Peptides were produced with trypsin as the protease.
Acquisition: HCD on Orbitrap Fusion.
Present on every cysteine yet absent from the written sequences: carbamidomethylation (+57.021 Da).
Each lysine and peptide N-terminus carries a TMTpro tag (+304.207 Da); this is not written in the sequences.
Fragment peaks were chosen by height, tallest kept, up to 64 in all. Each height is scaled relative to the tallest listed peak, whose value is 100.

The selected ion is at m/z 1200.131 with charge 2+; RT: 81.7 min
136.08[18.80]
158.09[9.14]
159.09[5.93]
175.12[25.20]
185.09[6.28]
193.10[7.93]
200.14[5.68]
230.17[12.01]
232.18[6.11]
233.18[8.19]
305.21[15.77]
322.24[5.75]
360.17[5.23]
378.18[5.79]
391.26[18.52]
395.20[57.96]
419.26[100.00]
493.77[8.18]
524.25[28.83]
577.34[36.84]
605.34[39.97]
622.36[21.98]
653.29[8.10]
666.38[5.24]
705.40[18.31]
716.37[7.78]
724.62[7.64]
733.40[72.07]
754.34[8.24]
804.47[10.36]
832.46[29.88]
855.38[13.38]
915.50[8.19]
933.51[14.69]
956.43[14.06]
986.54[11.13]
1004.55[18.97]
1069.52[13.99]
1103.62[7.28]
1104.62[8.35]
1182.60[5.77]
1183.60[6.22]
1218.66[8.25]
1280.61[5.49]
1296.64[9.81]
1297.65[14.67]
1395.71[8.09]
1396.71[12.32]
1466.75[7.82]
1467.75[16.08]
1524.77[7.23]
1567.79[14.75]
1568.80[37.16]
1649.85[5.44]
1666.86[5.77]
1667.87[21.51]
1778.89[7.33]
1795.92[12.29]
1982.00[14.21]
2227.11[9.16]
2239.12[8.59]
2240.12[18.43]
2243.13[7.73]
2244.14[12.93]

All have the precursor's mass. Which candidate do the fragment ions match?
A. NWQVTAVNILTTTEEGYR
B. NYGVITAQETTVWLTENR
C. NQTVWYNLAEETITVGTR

A. Matched b and y ions by option: 21 for A, 2 for B and 4 for C.

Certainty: almost certain
Fragment annotation:
- 419.26: b1
- 733.40: b3
- 395.20: y3
- 605.34: b2
- 577.34: a2
- 832.46: b4
- 524.25: y4
- 175.12: y1
- 1004.55: b6
- 136.08: immonium Y
- 391.26: a1
- 705.40: a3
- 305.21: intact tag
- 1567.79: y14
- 933.51: b5
- 1297.65: y11 isotope
- 956.43: y8
- 1069.52: y9
- 855.38: y7
- 1396.71: y12 isotope
- 986.54: b6-18
- 804.47: a4
- 1296.64: y11
- 158.09: y1-17
- 1104.62: b7 isotope
- 754.34: y6
- 915.50: b5-18
- 653.29: y5
- 1395.71: y12
- 1466.75: y13
- 716.37: b3-17
- 1103.62: b7
- 1183.60: y10 isotope
- 159.09: immonium W
- 378.18: y3-17
- 1182.60: y10
- 1666.86: y15
- 1649.85: y15-17